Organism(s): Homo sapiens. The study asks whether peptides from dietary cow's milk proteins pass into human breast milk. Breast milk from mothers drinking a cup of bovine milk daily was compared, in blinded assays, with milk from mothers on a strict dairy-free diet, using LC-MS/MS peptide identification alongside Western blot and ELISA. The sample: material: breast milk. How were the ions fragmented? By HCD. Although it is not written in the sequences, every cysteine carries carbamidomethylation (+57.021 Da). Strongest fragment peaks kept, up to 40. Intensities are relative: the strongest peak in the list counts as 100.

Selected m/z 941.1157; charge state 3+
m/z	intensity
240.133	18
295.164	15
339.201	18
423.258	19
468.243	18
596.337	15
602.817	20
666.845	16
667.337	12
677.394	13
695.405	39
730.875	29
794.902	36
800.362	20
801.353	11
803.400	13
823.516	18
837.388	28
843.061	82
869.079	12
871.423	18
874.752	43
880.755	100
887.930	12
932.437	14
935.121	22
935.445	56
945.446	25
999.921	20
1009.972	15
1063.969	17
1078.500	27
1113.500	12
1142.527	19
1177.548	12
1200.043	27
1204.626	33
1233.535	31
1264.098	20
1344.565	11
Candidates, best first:
- [Gln->pyro-Glu]-QKVEKVKHEDQQQGEDEHQDKIY - secure, 99%
PTMs: cyclisation to pyroglutamate on the N-terminus; Chemical formula: C120H185N35O44; Calculated monoisotopic mass: 2820.3315 Da; Bond coverage: 17 of 22; Stretches of unproven order: Q1-K2, H8-D10, G14-E15, I22-Y23
Fragment assignments: b2 240.133; y2 295.164; b3 339.201; y3 423.258; b4 468.243; b5 596.337; b10++ 602.817; b11++ 666.845; b6-H2O 677.394; b6 695.405; b12++ 730.875; b13++ 794.902; y6 803.400; b15++ 887.930; y7 932.437; parent-NH3+++ 935.445; b16++ 945.446; y16++ 999.921; b17++ 1009.972; y17++ 1063.969; b18++ 1078.500; y18++ 1113.500; b19++ 1142.527; y19++ 1177.548; b20++ 1200.043; b10 1204.626; y10 1233.535; b21++ 1264.098; y11-NH3 1344.565